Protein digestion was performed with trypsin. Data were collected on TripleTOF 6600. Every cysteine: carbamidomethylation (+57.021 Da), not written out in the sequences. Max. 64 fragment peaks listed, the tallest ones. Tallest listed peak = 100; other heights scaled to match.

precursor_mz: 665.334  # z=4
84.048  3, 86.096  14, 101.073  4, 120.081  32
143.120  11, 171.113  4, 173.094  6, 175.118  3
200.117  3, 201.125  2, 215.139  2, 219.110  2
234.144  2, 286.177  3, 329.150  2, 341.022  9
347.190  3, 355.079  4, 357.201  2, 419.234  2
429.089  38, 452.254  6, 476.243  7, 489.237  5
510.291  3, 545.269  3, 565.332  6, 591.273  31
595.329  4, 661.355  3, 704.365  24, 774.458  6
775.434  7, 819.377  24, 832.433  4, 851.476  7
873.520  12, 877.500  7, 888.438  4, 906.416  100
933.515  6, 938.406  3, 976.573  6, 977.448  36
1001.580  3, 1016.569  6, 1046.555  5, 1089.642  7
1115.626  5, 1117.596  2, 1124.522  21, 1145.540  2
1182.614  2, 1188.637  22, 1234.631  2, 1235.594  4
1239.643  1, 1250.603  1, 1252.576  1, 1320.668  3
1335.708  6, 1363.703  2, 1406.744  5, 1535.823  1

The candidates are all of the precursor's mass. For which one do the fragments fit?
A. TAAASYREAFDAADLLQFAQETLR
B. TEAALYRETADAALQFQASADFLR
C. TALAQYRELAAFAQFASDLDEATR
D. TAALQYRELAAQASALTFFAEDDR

Chosen: C (TALAQYRELAAFAQFASDLDEATR). Matched b and y ion counts: 2 for A, 1 for B, 17 for C and 5 for D.

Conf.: 0.99
Fragment ions: Imm-L/I at 86.096 | Imm-F at 120.081 | b2 at 173.094 | y1 at 175.118 | internal-AF at 219.110 | b3 at 286.177 | y4 at 476.243 | y9(2+) at 489.237 | y5 at 591.273 | y6 at 704.365 | y7 at 819.377 | b15-H2O(2+) at 832.433 | y8 at 906.416 | y9 at 977.448 | b9 at 1046.555 | b10 at 1117.596 | y10 at 1124.522 | b11 at 1188.637 | y22-H2O(2+) at 1234.631 | y11 at 1252.576 | b12 at 1335.708 | b13 at 1406.744